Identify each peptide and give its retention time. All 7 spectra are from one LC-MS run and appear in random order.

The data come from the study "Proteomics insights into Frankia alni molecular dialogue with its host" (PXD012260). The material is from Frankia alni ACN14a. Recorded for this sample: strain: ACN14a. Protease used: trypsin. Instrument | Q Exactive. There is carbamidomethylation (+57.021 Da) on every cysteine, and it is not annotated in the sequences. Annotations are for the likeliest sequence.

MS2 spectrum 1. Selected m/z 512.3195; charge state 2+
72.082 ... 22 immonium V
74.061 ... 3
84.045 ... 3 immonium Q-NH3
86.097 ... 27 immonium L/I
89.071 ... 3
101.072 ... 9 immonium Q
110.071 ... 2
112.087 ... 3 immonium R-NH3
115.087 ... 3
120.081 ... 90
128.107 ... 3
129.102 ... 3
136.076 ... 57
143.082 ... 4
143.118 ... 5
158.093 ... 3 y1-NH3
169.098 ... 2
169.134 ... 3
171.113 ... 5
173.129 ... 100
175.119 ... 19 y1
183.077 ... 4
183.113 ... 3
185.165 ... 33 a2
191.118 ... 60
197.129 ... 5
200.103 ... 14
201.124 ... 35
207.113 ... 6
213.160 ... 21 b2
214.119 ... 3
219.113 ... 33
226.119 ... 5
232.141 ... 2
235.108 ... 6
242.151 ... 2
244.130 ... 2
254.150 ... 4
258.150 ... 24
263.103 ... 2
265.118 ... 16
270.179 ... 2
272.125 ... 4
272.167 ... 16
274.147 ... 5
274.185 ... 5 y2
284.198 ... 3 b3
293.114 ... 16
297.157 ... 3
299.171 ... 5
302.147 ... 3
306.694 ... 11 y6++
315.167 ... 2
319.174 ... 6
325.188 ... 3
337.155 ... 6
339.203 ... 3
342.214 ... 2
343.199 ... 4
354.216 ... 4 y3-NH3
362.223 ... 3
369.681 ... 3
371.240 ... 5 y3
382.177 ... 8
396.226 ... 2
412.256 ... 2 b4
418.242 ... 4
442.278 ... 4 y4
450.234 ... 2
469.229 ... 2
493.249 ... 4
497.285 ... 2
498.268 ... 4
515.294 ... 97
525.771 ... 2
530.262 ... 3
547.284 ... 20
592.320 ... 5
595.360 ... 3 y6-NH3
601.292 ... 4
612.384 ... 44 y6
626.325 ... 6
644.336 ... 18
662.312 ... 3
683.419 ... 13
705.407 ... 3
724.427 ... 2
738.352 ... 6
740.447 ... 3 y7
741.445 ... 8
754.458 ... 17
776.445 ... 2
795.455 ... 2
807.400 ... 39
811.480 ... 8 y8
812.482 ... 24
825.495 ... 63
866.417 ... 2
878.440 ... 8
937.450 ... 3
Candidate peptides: {"LVAQVAAPVR": 0.99}
Further peaks fit a co-eluting peptide: TVAAAPQLVR, 2+, precursor 513.31. Ions: b2 (201.124), b4 (343.199), y6 (683.419), y7 (754.458), y8 (825.495)
Elution time: 31.0 minutes

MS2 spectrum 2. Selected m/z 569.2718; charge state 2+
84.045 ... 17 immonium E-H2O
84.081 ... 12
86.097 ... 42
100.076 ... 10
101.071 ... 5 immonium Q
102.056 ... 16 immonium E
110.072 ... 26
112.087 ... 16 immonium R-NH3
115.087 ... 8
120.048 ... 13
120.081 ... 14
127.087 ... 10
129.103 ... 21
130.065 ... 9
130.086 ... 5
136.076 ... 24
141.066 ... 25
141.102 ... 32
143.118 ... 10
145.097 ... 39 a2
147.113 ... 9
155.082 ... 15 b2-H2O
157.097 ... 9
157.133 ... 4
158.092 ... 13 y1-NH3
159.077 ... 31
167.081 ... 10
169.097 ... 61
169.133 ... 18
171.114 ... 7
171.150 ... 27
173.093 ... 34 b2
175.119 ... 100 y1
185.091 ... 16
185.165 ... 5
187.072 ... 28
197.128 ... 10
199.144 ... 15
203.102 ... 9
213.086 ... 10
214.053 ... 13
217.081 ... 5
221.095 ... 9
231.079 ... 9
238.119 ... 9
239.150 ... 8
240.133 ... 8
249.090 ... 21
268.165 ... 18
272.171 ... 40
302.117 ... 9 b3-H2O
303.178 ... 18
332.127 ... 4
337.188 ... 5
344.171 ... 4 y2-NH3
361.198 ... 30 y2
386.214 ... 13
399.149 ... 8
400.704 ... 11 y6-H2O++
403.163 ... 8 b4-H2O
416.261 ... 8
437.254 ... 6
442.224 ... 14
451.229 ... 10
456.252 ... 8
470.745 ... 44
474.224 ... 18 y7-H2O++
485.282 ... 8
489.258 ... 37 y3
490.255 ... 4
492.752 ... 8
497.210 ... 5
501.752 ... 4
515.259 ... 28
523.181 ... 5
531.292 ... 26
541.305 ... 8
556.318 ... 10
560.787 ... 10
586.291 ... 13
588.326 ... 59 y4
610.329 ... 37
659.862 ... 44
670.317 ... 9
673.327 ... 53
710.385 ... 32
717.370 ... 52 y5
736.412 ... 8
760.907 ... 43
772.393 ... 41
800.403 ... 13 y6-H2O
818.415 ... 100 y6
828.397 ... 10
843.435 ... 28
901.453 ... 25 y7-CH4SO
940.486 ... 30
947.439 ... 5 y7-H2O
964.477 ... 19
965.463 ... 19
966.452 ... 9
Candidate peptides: {"ATM(+15.99)TEVQWR": 0.99}
Elution time: 27.5 minutes

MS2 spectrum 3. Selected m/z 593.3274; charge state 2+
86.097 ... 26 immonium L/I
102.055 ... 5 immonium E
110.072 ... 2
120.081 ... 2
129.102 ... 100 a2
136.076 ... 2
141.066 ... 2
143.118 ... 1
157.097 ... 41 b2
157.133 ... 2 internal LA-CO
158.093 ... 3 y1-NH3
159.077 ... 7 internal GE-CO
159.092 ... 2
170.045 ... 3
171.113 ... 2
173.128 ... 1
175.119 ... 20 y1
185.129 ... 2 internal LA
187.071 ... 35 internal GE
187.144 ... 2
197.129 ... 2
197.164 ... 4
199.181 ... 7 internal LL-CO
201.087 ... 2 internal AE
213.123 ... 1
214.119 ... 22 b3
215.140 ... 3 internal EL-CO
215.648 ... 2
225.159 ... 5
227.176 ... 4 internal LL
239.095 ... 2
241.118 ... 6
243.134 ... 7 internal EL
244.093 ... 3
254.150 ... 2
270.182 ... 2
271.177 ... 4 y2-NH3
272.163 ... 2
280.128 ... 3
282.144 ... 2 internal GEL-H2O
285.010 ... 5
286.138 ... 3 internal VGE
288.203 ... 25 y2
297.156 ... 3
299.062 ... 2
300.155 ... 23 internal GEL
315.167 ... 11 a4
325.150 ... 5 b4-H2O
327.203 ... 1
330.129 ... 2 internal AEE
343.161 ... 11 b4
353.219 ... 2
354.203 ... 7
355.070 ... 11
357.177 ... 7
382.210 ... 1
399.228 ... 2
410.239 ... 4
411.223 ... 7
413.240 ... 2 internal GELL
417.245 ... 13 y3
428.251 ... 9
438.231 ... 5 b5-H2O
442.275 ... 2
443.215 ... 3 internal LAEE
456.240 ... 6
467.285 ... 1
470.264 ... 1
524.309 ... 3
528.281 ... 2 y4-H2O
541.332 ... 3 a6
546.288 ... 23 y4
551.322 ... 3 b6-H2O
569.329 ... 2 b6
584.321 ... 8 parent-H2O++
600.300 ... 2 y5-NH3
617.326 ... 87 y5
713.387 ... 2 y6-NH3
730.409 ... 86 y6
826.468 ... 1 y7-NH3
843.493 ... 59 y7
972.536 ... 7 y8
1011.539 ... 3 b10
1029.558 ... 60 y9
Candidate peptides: {"GVGELLAEELR": 0.99}
Elution time: 54.1 minutes

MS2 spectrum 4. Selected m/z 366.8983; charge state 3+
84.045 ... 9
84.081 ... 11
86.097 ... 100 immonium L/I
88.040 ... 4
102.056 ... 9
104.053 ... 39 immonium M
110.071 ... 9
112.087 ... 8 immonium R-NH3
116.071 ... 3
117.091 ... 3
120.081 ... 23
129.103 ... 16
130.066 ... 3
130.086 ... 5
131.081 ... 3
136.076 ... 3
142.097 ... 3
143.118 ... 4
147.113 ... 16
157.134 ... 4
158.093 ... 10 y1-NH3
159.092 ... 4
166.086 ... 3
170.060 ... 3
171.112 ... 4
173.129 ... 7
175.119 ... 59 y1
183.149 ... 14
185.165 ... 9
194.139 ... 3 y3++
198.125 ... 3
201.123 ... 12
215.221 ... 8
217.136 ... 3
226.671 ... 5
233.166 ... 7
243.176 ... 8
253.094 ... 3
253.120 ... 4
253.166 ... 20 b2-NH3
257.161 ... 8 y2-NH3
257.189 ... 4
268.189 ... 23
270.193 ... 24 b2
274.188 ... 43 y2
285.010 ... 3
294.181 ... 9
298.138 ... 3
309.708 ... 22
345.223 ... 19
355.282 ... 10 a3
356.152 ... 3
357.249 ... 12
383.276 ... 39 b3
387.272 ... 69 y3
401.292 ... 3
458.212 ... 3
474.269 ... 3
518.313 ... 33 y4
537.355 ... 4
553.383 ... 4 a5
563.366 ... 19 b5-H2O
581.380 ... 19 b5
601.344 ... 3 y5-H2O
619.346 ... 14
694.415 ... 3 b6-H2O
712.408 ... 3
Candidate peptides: {"LRIPTMLVR": 0.99}
Elution time: 43.1 minutes

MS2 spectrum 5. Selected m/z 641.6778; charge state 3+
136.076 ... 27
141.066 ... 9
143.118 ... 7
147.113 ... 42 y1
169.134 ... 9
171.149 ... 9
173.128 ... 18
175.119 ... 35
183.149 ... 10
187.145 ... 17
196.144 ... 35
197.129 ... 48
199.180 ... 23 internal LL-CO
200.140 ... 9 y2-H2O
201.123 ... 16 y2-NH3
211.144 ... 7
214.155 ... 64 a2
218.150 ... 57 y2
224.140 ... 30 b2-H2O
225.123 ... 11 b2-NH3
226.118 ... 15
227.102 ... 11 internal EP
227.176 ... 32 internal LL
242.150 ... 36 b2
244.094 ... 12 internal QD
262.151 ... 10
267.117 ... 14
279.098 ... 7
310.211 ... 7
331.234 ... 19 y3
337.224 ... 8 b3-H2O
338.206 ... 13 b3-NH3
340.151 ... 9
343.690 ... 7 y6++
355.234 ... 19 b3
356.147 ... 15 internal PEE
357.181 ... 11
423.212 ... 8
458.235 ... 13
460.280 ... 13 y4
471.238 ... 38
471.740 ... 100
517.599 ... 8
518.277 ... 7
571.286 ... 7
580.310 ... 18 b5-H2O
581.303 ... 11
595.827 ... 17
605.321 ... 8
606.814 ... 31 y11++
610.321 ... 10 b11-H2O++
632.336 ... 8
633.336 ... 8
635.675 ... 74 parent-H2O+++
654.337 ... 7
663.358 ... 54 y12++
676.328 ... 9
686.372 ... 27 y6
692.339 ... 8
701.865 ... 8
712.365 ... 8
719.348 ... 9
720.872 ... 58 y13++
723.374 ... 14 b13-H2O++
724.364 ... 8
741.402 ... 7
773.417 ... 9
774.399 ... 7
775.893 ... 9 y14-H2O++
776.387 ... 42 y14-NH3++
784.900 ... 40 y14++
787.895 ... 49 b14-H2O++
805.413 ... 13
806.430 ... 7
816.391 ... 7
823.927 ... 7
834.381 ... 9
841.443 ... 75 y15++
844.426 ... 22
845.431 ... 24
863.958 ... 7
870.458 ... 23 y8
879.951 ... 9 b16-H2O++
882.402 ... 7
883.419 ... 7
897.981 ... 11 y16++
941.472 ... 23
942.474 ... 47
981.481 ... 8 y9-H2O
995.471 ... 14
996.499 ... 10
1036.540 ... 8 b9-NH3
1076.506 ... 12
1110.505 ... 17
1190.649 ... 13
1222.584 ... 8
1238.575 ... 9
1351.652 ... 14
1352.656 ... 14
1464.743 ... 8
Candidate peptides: {"QLLQDLGREPSPEEIAK": 0.99}
Further peaks fit a co-eluting peptide: MYDYYLGGKDNFPADR, 3+, precursor 642.29. Ions: y1 (175.119), y4 (458.235), y6 (719.348), y10 (1076.506), y12 (1352.656)
Elution time: 43.2 minutes

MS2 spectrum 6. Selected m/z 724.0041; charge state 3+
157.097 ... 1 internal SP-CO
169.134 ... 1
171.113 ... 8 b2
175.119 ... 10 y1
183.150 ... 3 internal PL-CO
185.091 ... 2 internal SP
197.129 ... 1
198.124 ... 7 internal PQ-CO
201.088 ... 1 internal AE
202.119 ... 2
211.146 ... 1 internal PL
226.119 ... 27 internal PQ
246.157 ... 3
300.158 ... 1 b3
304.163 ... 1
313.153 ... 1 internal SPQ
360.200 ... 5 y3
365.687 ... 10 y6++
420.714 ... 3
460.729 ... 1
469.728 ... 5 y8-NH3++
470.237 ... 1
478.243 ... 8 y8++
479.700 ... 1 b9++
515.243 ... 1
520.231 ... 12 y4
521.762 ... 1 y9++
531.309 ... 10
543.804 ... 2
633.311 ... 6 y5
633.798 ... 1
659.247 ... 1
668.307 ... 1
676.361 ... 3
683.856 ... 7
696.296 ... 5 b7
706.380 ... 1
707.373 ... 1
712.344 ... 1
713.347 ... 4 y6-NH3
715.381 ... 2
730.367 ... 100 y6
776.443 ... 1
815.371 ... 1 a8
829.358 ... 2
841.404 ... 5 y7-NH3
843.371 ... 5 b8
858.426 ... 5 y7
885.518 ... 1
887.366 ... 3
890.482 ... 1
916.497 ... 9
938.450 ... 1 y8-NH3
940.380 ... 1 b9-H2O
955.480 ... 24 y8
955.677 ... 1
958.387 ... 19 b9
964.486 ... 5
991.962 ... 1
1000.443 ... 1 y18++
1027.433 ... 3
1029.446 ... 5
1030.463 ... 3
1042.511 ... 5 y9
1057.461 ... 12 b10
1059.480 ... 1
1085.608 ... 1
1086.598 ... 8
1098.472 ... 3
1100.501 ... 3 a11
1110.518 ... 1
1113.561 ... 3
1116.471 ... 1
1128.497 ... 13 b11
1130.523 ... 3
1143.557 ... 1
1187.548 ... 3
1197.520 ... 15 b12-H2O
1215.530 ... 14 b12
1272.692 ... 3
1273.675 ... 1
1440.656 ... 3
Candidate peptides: {"VAESGDHFDVASPQPLCGQR": 0.99}
Elution time: 35.1 minutes

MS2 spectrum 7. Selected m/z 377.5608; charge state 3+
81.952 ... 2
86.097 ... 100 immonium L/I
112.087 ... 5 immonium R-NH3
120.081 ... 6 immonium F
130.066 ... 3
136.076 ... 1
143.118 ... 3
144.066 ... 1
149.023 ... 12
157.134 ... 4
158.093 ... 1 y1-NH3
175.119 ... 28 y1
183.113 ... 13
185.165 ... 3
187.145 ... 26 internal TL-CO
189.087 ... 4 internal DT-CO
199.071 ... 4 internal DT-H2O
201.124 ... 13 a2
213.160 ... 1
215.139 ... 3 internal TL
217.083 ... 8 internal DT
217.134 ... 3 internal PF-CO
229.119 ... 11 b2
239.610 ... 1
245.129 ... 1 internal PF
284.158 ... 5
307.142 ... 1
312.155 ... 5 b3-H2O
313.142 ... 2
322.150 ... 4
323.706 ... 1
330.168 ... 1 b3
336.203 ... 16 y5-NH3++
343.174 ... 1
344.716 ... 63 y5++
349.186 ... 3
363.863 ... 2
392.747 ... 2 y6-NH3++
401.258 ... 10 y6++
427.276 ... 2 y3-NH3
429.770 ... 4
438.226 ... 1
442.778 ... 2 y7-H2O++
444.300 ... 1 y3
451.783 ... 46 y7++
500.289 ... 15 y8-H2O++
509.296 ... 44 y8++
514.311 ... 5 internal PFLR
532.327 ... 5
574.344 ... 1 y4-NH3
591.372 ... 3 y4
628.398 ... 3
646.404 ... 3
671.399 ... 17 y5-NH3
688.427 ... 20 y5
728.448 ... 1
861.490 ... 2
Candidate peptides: {"LDTLPFLRR": 0.99}
Elution time: 46.3 minutes